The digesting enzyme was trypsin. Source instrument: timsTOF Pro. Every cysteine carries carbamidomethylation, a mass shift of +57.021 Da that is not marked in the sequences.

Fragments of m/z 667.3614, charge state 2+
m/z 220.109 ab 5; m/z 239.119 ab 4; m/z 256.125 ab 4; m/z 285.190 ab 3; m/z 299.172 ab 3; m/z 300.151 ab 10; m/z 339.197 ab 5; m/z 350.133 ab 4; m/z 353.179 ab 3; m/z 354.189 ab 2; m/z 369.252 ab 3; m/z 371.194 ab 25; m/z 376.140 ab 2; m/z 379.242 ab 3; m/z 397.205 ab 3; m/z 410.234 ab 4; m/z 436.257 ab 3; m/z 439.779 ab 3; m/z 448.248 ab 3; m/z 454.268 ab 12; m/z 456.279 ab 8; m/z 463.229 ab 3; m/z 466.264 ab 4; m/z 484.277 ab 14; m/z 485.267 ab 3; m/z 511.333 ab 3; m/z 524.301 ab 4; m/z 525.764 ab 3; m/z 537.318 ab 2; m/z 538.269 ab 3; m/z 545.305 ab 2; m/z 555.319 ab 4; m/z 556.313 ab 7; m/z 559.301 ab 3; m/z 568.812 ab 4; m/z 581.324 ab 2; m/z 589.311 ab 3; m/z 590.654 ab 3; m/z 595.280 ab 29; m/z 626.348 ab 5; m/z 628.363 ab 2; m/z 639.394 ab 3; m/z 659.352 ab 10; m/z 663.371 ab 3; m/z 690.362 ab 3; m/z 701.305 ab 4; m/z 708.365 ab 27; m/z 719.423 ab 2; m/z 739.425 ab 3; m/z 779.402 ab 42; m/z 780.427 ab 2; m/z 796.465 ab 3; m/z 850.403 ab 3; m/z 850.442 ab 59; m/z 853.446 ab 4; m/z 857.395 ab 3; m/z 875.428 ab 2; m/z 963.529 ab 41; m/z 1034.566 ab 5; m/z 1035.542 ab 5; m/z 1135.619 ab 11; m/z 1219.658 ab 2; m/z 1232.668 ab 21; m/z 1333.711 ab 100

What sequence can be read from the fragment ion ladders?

With a charge of 2+, the precursor at m/z 667.3614 amounts to 1332.708 Da as a neutral molecule.

y series, C-terminal residue first, counted from water plus a proton (19.018):
y? 538.269: +519.251 = a stretch of undetermined residues
y? 595.280: +57.011 = G
y? 708.365: +113.085 = L/I
y? 779.402: +71.037 = A
y? 850.442: +71.040 = A
y? 963.529: +113.087 = L/I
y? 1034.566: +71.037 = A
y? 1135.619: +101.053 = T
y? 1232.668: +97.049 = P
Going from the last y ion to the whole peptide (MH+): 101.05 = T

For the b series, read from the N-terminus and start from a proton (1.007):
b? 300.151: +299.144 = a gap (could be L/I + W, in either order)
b? 371.194: +71.043 = A
b? 484.277: +113.083 = L/I
b? 555.319: +71.042 = A
b? 626.348: +71.029 = A
b? 739.425: +113.077 = L/I
b? 796.465: +57.040 = G
End of the b ladder to MH+ - H2O: 519.24 = a stretch of undetermined residues

The steps fix TPTALAALG<gap 519.251>, where a mass stands for residues that they leave open. Read L as L or I.

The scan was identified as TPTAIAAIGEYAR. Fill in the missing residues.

519.251 = EYAR (calculated 519.244)
The peptide's calculated mass is 1332.704 Da.

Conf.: 99%
Peaks accounted for:
300.15,b3+
350.13,int GEY
353.18,b4-H2O+
369.25,int IAAI
371.19,b4+
454.27,int PTAIA
456.28,a5+
466.26,b5-H2O+
484.28,b5+
538.27,y4+
555.32,b6+
559.30,y11-H2O++
595.28,y5+
626.35,b7+
690.36,y6-H2O+
708.37,y6+
739.43,b8+
779.40,y7+
796.47,b9+
850.44,y8+
963.53,y9+
1034.57,y10+
1135.62,y11+
1232.67,y12+
1333.71,prec+